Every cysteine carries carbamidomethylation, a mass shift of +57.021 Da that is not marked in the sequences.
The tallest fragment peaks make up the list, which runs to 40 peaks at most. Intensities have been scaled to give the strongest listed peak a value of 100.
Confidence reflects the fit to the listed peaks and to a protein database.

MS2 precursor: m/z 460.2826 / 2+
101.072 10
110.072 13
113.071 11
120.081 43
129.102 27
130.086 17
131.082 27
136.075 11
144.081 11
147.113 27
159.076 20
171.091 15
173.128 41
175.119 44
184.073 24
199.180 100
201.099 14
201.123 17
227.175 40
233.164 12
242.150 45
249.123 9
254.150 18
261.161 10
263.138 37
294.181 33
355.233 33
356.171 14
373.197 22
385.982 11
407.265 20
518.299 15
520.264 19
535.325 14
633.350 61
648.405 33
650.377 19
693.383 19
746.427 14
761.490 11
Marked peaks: F immonium at 120.081; y5 at 648.405; int. LLQ at 355.233; y2 at 294.181; y1 at 147.113; a2 at 131.082; y1-H2O at 129.102; b2 at 159.076; y3 at 407.265; b3-H2O at 254.150; y1-NH3 at 130.086; y4-NH3 at 518.299; y4 at 535.325; y6 at 761.490; Q immonium at 101.072
Likeliest peptide: ASLLQIFK [0.99]
Formula: C44H74N10O11; Calculated monoisotopic mass: 918.5539 Da; Organism: Neurospora crassa; Measured neutral mass: 918.551 Da; Stretches of unproven order: A1-S2

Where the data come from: The sample was prepared from Neurospora crassa. Experimental condition: strain: FGSC 2489; genotype: wild type; medium: Vogel's salts, pre-grown on 2% sucrose; treatment: glucomannodextrins; dose: 2 mM; time: 2 minute. For digestion, trypsin was used. Tandem mass spectra were obtained on Q Exactive.